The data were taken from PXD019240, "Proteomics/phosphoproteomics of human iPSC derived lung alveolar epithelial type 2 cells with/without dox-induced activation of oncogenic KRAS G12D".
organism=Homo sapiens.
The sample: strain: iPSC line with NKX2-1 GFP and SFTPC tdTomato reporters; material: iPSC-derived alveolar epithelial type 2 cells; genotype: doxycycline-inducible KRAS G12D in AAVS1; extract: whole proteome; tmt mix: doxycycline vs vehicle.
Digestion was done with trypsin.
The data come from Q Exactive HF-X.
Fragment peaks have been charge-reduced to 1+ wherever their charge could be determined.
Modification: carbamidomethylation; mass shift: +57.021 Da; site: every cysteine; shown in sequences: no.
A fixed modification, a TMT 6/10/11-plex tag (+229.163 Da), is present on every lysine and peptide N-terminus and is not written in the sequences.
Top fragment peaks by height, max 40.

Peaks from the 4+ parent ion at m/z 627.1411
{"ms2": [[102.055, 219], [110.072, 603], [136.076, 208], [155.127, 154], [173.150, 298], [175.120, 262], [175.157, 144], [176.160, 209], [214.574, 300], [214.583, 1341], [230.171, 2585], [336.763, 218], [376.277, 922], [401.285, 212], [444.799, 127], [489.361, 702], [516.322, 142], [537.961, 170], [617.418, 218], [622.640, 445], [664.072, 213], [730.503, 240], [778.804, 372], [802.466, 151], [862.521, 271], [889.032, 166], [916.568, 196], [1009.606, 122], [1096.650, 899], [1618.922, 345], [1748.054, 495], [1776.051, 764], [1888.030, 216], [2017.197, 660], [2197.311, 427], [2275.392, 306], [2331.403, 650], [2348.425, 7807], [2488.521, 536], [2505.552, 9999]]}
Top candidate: LKESNTTKGELQLK [probable, 90%]
Mods: only the fixed ones; Formula: C100[13C]16H201N23[15N]4O32; Precursor error: +0.2 ppm; Bonds covered: 5 of 13; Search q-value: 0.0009; From protein: Nucleoprotein TPR (TPR, P12270); Residues: 152-165
Fragment assignments: y1 +K at 376.277, y2 +L at 489.361, y3 +Q at 617.418, y4 +L at 730.503, y6 +GE at 916.568, b10 at 1776.051, b12 +LQ at 2017.197, a10 at 1748.054, p-H2O^4 at 622.640, p at 2505.552, E immonium at 102.055, tag ion at 230.171